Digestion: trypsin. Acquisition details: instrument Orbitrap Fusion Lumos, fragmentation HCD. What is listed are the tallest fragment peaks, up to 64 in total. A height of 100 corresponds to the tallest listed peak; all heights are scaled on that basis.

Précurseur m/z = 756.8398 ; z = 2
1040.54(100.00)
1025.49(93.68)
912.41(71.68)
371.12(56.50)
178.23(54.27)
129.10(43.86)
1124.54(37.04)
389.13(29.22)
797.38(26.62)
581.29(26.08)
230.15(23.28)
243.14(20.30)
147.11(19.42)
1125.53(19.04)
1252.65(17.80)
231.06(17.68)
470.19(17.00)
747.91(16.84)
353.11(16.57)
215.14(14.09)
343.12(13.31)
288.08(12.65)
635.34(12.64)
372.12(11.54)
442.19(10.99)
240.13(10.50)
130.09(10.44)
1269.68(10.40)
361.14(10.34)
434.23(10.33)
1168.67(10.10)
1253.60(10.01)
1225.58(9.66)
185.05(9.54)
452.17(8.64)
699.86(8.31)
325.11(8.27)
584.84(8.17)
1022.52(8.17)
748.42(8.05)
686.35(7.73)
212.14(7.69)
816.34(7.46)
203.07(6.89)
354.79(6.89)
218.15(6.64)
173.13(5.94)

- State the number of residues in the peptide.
  Number of residues: 14.

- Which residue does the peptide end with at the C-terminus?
  Lysine (K).

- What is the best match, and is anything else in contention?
  DDGTVIDTDFSEAK (firm)

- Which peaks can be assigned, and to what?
  y1-H2O 129.10, y1-NH3 130.09, y1 147.11, a2 203.07, y2 218.15, b2 231.06, b3 288.08, a4 361.14, b4-H2O 371.12, b4 389.13, y4 434.23, b5-H2O 470.19, y5 581.29, y7 797.38, y9 1025.49, y10 1124.54, y11 1225.58

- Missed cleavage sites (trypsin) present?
  No site was missed.